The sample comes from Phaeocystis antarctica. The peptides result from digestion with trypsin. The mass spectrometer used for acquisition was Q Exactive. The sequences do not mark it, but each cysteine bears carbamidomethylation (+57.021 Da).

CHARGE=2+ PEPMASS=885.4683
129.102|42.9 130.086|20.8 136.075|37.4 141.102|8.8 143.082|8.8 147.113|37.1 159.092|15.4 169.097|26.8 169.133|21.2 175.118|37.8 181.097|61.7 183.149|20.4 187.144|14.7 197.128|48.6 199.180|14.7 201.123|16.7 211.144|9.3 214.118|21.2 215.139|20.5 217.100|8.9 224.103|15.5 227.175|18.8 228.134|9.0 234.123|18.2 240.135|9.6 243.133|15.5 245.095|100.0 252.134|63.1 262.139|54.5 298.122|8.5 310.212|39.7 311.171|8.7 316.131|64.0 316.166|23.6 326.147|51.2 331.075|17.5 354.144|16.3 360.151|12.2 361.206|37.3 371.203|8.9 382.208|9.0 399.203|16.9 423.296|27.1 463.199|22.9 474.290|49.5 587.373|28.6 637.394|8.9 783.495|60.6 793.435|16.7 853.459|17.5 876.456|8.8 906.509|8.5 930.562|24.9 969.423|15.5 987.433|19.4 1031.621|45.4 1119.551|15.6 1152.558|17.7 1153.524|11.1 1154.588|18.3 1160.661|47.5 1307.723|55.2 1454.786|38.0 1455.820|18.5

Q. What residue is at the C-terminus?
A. K (lysine).

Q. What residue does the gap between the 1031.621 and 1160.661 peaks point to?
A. gap=129.040; residue=glutamate (E); residue mass=129.043

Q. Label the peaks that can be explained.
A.
147.11,y1 +K
262.14,y2 +D
361.21,y3 +V
474.29,y4 +L
587.37,y5 +I
783.50,y7 +PV
930.56,y8 +F
1031.62,y9 +T
1160.66,y10 +E
1307.72,y11 +F
1454.79,y12 +F
245.10,b2 +M[Oxidation]P
316.13,b3 +A
463.20,b4 +F
987.43,b8
129.10,y1-H2O
130.09,y1-NH3
181.10,b2-CH4SO
252.13,b3-CH4SO
298.12,b3-H2O
399.20,b4-CH4SO
969.42,b8-H2O
1119.55,b10-CH4SO
217.10,a2
853.46,p-CH4SO²⁺
876.46,p-H2O²⁺
141.10,PA-CO internal
169.10,PA internal
169.13,PV-CO internal
197.13,PV internal
199.18,IL-CO internal
227.18,IL internal
310.21,PVI internal
316.17,PAF internal
423.30,PVIL internal
637.39,PVILVD internal

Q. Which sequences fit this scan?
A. M[Oxidation]PAFFETFPVILVDK 0.90